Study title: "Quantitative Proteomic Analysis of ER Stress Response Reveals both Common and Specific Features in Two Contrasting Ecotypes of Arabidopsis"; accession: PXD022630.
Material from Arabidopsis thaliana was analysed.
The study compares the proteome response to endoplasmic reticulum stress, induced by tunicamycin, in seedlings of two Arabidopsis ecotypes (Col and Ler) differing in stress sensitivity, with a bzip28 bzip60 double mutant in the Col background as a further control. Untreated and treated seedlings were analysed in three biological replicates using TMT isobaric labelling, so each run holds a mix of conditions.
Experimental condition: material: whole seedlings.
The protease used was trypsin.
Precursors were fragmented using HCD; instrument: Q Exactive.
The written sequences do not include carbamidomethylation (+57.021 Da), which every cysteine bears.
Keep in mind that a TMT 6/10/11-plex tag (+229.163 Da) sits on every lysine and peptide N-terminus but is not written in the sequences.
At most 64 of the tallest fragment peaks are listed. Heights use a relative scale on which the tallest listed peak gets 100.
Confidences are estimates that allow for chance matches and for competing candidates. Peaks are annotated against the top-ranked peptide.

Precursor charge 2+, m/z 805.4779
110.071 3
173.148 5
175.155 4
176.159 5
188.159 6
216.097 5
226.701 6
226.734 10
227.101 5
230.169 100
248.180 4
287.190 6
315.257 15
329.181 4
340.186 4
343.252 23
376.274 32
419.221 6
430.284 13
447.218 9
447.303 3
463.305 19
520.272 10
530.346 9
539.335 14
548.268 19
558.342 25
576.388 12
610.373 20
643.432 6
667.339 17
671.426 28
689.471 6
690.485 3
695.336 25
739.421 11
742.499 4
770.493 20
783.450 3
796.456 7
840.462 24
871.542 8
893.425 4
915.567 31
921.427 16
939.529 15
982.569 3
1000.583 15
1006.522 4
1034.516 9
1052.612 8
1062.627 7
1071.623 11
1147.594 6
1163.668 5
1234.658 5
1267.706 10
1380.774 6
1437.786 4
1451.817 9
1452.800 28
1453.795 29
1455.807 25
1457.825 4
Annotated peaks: 376.274 y1; 539.335 y2; 610.373 y3; 739.421 y4; 840.462 y5; 939.529 y6; 1052.612 y7; 1267.706 y9; 343.252 b1; 430.284 b2; 558.342 b3; 671.426 b4; 770.493 b5; 871.542 b6; 1000.583 b7; 1071.623 b8; 982.569 b7-H2O; 315.257 a1; 530.346 a3; 643.432 a4; 742.499 a5; 329.181 internal SQL; 230.169 intact tag
Match: LSQLVTEAYK (confidence 99%)
Modified residues: only the fixed ones
Elemental formula: C68[13C]8H126N14[15N]2O21
Error: -5.0 ppm
Bonds covered: 9 of 9
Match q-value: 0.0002
Precursor neutral mass: 1608.941 Da
Order not fixed by the main ion series: none